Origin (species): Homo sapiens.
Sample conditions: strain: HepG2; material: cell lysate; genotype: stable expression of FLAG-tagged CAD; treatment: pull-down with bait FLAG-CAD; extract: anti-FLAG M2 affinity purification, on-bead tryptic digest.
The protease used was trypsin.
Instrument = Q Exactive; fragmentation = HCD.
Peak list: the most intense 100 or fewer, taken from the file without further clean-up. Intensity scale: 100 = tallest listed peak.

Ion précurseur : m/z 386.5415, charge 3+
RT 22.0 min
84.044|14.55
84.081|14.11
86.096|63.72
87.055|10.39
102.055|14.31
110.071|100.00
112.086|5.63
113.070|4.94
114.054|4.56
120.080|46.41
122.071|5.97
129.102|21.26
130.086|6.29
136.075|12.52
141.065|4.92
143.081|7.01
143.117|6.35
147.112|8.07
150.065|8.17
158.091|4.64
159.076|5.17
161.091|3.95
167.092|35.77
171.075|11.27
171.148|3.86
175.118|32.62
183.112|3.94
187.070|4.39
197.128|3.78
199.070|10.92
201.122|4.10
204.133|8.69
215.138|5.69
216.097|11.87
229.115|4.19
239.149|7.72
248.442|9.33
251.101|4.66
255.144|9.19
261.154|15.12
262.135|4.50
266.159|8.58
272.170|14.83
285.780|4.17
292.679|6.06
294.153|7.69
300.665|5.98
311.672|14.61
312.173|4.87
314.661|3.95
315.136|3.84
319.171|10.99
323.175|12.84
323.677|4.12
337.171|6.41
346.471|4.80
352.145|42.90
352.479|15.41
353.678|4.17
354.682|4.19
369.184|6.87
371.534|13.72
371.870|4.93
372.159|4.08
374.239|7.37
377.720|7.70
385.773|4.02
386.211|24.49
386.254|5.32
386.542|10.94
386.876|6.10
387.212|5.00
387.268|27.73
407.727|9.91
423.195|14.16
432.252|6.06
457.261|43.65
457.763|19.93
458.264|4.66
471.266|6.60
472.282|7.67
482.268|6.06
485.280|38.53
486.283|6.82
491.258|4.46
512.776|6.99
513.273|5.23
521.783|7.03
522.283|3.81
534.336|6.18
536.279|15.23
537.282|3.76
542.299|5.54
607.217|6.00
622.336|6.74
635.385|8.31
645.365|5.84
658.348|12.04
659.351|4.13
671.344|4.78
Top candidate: [Carbamidomethyl]-HVELHVNPR
Confidence in the match: toss-up, 55%
Other candidates: H[Carbamidomethyl]VELHVNPR (long shot, 35%)
Too few site-determining ions to place the modification firmly.
Protein match: RE1-silencing transcription factor (REST, Q13127)
Measured neutral mass: 1156.603 Da
What each peak is (top candidate): imm(E-18) 84.044 | imm(L/I) 86.096 | imm(N) 87.055 | imm(E) 102.055 | imm(H) 110.071 | imm(R-17) 112.086 | y1-17 158.091 | a1 167.092 | y1 175.118 | y2-17 255.144 | a2 266.159 | y2 272.170 | b2 294.153 | y5(2+) 311.672 | y5(2+) M+1 312.173 | b5(2+) 337.171 | y3-17 369.184 | parent(3+) 386.542 | parent(3+) M+1 386.876 | parent(3+) M+2 387.212 | b3 423.195 | y8(2+) 482.268 | y4 485.280 | y4 M+1 486.283 | b4 536.279 | b4 M+1 537.282 | y5 622.336